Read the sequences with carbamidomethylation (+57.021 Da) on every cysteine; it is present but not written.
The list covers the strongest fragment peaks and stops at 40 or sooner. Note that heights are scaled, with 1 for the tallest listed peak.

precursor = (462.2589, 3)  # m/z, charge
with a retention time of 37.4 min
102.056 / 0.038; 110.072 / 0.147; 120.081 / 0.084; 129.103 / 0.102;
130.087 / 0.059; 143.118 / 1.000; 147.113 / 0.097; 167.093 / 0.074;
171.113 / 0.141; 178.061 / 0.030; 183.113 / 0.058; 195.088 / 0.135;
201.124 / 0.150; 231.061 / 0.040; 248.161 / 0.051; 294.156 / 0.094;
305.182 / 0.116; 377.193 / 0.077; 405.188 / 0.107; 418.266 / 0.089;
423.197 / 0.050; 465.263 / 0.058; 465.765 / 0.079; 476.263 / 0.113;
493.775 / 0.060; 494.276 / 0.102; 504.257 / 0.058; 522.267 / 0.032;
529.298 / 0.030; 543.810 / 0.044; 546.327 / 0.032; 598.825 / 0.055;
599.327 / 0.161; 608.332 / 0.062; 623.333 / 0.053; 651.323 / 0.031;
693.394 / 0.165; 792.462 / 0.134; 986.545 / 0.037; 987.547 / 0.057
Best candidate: GIEVGHVFQLGTK [99%]
Calculated mass: 1383.7510 Da
Mass error: +2.8 ppm
Bond coverage: 10 of 12
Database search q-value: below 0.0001
Ions assigned:
143.118 → a2
693.394 → y6
201.124 → y4-NH3^2
110.072 → Imm-H
171.113 → b2
195.088 → internal GH
792.462 → y7
305.182 → y3
129.103 → y1-H2O
147.113 → y1
294.156 → internal VGH
418.266 → y4
120.081 → Imm-F
167.093 → internal GH-CO
493.775 → y9^2
130.087 → y1-NH3
465.263 → y8^2
598.825 → y11-H2O^2
248.161 → y2
423.197 → internal EVGH
102.056 → Imm-E
986.545 → y9
546.327 → y5
529.298 → y5-NH3

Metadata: Biological source: Burkholderia sp. H5.7(2011). Experimental condition: strain: SRS-46; genome: SAMN08567954; material: cells; treatment: untreated (no uranium); dose: 0 µM uranium; time: 1 day; medium: 4 M medium with 0.04% yeast extract. The digesting enzyme was trypsin. The mass spectrometer used for acquisition was Q Exactive.